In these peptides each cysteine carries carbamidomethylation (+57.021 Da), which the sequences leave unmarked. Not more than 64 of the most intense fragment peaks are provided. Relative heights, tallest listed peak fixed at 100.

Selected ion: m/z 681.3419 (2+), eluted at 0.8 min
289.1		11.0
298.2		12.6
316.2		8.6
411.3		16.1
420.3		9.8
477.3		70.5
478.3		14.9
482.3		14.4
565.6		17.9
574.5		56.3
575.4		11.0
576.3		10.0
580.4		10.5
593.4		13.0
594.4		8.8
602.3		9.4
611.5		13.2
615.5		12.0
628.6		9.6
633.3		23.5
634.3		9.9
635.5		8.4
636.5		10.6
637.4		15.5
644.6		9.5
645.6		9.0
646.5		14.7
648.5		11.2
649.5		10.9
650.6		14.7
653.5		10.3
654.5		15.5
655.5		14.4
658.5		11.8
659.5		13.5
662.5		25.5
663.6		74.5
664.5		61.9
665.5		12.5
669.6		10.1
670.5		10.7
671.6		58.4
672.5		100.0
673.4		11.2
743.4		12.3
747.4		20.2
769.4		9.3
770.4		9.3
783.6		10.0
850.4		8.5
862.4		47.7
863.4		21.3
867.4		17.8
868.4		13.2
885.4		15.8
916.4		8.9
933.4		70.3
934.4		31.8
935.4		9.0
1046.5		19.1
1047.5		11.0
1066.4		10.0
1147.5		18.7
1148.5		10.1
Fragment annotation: y2 +NR (289.1); y3 +M (420.3); y4 +G (477.3); y6 +GV (633.3); y7 +N (747.4); y8 +D (862.4); y9 +A (933.4); y10 +I (1046.5); y11 +T (1147.5); y11^2 (574.5); b3 +TLT (316.2); b6 +IAD (615.5); b9 +NGV (885.4); y9-NH3 (916.4); b3-H2O (298.2); b4-H2O (411.3); b5-H2O (482.3); b8-NH3 (769.4); b9-H2O (867.4); parent-H2O^2 (672.5); y4 iso1 (478.3); y6 iso1 (634.3); y8 iso1 (863.4); y9 iso1 (934.4); y10 iso1 (1047.5); y11 iso1 (1148.5)
Match: TLTIADNGVGMNR 99%
Modifications: none | Chemical formula: C55H96N18O20S | Calculated monoisotopic mass: 1360.6769 Da | Error: -5.6 ppm | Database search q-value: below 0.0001 | Observed mass: 1360.669 Da | Order taken from the database: T1-L2, G8-V9, N12-R13

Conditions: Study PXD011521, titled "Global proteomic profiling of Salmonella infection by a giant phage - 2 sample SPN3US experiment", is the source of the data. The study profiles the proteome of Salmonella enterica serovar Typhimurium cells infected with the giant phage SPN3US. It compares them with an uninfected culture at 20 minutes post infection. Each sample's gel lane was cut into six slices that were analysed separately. The proteins underwent trypsin digestion. Instrument for these spectra: LTQ Orbitrap Velos. Low-resolution MS/MS; allow 0.5 m/z on fragment masses.